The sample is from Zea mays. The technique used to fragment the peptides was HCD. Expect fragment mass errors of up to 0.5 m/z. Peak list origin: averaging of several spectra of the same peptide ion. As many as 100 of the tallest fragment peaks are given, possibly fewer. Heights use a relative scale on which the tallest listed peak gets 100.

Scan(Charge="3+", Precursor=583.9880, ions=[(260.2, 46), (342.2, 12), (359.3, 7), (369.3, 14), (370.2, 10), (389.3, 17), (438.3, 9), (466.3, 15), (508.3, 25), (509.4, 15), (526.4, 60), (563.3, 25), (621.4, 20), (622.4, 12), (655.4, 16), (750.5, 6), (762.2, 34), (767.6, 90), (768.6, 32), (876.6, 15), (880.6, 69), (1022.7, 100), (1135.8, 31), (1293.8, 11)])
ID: LNNN(deam)GTLAALLQHELK [90%]; alternatively LNN(deam)NGTLAALLQHELK [5%]
The site of the modification is ambiguous.
Modifications: deamidation on N4
Intensity explained: 77%
Bonds covered: 10 of 15
Annotation (top candidate):
| m/z | ion |
|---|---|
| 260.2 | y2 |
| 342.2 | b3 |
| 389.3 | y3 |
| 508.3 | y4-H2O or y14^3 |
| 526.4 | y4 |
| 750.5 | y6-NH3 |
| 762.2 | y14^2 |
| 767.6 | y6 |
| 768.6 | y6 isotope |
| 880.6 | y7 |
| 1022.7 | y9 |
| 1135.8 | y10 |
| 1293.8 | y12 |